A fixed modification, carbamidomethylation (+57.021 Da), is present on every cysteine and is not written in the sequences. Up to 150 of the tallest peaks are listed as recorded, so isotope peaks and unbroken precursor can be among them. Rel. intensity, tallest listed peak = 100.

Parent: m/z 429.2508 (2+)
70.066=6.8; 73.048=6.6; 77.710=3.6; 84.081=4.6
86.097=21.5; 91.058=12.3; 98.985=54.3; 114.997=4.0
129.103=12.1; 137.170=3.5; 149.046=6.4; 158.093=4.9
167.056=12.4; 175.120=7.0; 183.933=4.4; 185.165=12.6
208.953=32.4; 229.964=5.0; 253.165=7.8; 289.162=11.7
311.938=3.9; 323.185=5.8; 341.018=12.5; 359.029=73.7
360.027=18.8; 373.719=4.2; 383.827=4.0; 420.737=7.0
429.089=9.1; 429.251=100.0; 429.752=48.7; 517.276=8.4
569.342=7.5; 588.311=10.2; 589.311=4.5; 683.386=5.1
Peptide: LRAVENR
Match probability: 0.99
Modifications: none | Chemical formula: C35H64N14O11 | Monoisotopic mass: 856.4879 Da | Share of listed intensity explained: 44% | Backbone bonds with an ion: 4 of 6 | From protein: Spore coat protein (Inner coat) (BATR1942_17800, A0ABM5M2W8) | Taxon: Bacillus atrophaeus | Precursor neutral mass: 856.487 Da | Order not shown by the fragments: L1-R2, V4-E5
Explained peaks: [(175.120, "y_1"), (289.162, "y_2"), (517.276, "y_4"), (588.311, "y_5"), (569.342, "b_5"), (683.386, "b_6"), (158.093, "y_1-17"), (253.165, "b_2-17"), (420.737, "p-17^2+"), (429.251, "p^2+"), (86.097, "imm L/I"), (429.752, "p^2+ 13C"), (589.311, "y_5 13C")]

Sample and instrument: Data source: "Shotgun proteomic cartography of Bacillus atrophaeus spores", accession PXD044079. The material is from Bacillus atrophaeus ATCC 9372. Peptides were generated by digestion with trypsin. Mass spectrometer used: Q Exactive HF.